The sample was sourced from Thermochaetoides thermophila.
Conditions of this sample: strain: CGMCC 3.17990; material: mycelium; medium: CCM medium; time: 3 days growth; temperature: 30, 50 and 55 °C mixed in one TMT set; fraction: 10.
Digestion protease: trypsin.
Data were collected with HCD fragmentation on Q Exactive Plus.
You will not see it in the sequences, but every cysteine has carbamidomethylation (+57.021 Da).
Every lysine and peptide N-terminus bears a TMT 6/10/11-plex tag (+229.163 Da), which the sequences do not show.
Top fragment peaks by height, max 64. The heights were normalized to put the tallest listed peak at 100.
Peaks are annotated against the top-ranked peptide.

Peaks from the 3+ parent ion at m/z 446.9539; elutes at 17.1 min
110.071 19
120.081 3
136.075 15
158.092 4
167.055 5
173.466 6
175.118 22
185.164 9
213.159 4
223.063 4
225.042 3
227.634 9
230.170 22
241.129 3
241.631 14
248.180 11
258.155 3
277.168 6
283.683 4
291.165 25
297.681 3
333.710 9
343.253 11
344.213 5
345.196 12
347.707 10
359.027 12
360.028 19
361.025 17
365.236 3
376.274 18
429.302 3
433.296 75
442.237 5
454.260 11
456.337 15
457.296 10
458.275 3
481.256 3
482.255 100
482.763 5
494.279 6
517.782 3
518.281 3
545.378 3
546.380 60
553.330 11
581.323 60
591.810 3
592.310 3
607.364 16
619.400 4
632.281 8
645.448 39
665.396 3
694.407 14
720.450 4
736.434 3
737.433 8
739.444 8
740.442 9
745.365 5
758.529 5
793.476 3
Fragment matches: y1 +K = 376.274, y2 +G = 433.296, y3 +L = 546.380, y4 +V = 645.448, y5 +I = 758.529, y6 2+ +V = 429.302, b1 +D = 345.196, b2 +H = 482.255, b2 2+ = 241.631, b3 +V = 581.323, b3 2+ = 291.165, b4 +I = 694.407, b4 2+ = 347.707, b5 +V = 793.476, a2 = 454.260, a3 = 553.330, VI-CO internal = 185.164, VI internal = 213.159, H immonium = 110.071, tag ion = 230.170
Ranked matches:
- DHVIVLGK (0.99)
Theoretical neutral mass: 1337.8437 Da; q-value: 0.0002; Organism: Chaetomium thermophilum; Order not shown by the fragments: none